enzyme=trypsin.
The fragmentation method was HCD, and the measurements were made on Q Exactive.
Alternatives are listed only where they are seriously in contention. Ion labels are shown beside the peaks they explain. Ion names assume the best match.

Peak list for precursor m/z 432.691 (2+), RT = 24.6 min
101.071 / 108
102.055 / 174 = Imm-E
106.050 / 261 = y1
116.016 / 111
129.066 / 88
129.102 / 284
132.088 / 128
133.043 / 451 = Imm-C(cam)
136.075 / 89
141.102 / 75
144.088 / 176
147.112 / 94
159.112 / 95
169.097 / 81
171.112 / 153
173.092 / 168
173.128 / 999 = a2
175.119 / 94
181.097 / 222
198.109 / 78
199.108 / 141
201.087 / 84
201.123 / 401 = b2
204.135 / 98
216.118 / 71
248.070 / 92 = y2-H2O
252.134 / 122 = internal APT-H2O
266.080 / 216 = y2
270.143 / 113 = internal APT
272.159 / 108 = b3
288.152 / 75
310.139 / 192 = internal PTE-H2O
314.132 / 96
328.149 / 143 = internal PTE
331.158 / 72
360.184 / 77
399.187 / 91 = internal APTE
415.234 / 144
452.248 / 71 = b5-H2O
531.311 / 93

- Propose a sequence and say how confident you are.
  TVAPTEC(cam)S
Conf.: 0.98